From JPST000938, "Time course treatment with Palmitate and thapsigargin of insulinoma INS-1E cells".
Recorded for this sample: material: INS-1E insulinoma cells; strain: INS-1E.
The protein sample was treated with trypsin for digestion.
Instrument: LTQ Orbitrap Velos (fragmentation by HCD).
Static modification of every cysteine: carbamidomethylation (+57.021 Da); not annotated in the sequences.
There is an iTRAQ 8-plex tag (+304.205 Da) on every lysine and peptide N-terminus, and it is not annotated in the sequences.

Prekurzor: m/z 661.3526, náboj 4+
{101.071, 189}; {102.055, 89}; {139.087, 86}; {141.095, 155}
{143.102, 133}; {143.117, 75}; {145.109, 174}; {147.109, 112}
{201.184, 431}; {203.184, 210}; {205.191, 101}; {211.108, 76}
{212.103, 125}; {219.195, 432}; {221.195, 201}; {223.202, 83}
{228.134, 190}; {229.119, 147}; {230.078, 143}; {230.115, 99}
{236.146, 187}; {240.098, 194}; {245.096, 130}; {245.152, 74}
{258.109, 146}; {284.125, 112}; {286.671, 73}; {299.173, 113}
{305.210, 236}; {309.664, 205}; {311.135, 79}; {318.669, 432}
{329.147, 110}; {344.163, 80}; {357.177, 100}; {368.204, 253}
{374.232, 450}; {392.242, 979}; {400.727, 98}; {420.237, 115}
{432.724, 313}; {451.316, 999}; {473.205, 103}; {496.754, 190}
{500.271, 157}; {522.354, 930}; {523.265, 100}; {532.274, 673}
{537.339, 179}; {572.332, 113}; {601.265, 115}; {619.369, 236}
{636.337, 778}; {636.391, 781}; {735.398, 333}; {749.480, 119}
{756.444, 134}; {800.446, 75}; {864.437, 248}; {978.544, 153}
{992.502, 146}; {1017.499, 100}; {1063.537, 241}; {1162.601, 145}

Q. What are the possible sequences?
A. SPM(+15.99)VEQAVQTSSVDNLNAK
Reliability: high

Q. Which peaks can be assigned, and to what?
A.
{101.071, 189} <imm(Q)>; {102.055, 89} <imm(E)>; {139.087, 86} <none>; {141.095, 155} <none>
{143.102, 133} <none>; {143.117, 75} <none>; {145.109, 174} <none>; {147.109, 112} <none>
{201.184, 431} <none>; {203.184, 210} <none>; {205.191, 101} <none>; {211.108, 76} <int VE-H2O>
{212.103, 125} <int QT-H2O>; {219.195, 432} <none>; {221.195, 201} <none>; {223.202, 83} <none>
{228.134, 190} <int VQ>; {229.119, 147} <int VE>; {230.078, 143} <int DN>; {230.115, 99} <int QT>
{236.146, 187} <none>; {240.098, 194} <int EQ-H2O>; {245.096, 130} <int PM(+15.99)>; {245.152, 74} <none>
{258.109, 146} <int EQ>; {284.125, 112} <none>; {286.671, 73} <none>; {299.173, 113} <int QAV>
{305.210, 236} <intact tag>; {309.664, 205} <none>; {311.135, 79} <int EQA-H2O>; {318.669, 432} <none>
{329.147, 110} <int EQA>; {344.163, 80} <int PM(+15.99)V>; {357.177, 100} <int VEQ>; {368.204, 253} <none>
{374.232, 450} <none>; {392.242, 979} <b1>; {400.727, 98} <none>; {420.237, 115} <none>
{432.724, 313} <none>; {451.316, 999} <y1>; {473.205, 103} <int PM(+15.99)VE>; {496.754, 190} <none>
{500.271, 157} <none>; {522.354, 930} <y2>; {523.265, 100} <none>; {532.274, 673} <none>
{537.339, 179} <none>; {572.332, 113} <b3-CH4SO>; {601.265, 115} <int PM(+15.99)VEQ>; {619.369, 236} <y3-NH3>
{636.337, 778} <b3>; {636.391, 781} <y3>; {735.398, 333} <b4>; {749.480, 119} <y4>
{756.444, 134} <none>; {800.446, 75} <b5-CH4SO>; {864.437, 248} <b5>; {978.544, 153} <y6>
{992.502, 146} <b6>; {1017.499, 100} <none>; {1063.537, 241} <b7>; {1162.601, 145} <b8>